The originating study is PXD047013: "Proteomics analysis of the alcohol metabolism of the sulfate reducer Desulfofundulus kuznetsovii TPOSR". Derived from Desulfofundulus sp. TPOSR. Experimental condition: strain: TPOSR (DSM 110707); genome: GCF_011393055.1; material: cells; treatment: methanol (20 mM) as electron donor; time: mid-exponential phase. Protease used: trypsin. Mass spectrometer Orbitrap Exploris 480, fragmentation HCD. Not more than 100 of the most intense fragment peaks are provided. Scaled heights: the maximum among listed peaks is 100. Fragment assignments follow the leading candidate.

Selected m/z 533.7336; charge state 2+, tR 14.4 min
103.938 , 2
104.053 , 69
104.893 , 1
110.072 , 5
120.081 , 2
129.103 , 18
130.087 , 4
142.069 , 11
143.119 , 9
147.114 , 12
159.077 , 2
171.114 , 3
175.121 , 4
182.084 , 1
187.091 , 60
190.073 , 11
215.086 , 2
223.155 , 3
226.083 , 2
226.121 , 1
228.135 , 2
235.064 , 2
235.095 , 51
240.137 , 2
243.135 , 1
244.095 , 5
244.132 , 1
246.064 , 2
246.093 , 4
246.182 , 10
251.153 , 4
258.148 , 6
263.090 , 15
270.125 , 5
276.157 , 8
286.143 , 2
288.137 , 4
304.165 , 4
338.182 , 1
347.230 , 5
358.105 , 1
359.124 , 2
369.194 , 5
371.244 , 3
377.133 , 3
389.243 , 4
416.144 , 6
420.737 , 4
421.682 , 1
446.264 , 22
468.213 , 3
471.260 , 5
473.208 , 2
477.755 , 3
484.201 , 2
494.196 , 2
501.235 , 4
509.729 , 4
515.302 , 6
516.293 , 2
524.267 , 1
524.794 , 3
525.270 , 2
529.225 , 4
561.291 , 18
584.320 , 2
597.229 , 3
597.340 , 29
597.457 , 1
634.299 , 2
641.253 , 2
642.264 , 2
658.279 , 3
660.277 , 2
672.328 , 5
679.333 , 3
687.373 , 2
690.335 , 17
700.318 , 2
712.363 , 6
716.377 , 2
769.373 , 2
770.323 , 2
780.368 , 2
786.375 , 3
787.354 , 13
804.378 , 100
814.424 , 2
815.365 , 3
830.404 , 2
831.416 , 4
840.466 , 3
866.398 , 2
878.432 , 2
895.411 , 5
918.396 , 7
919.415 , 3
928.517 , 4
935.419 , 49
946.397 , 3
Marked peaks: 104.053 imm(M), 129.103 y1-H2O, 130.087 y1-NH3, 143.119 GL-CO internal, 147.114 y1, 171.114 GL internal, 226.083 NE-H2O internal, 235.095 a2, 243.135 LE internal, 244.095 NE internal, 246.093 MN internal, 258.148 y2-H2O, 263.090 b2, 276.157 y2, 286.143 DGL internal, 359.124 b3-H2O, 377.133 b3, 389.243 y3, 416.144 NEDG internal, 446.264 y4, 468.213 y8(2+), 561.291 y5, 672.328 y6-H2O, 690.335 y6, 786.375 y7-H2O, 787.354 y7-NH3, 804.378 y7, 918.396 y8-NH3, 935.419 y8
Sequence: MMNEDGLEK 0.99
PTMs: none
Chemical formula: C42H71N11O17S2
Intensity explained: 61%
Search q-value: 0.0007
Protein match: Uncharacterized 2Fe-2 and 4Fe-4S clusters-containing protein, contains DUF4445 domain (SAMN02745219_02136, A0A1M6HWW1)
Precursor neutral mass: 1065.453 Da
Peptide ends: one end was not made by the enzyme
Residues whose order the peaks leave open: none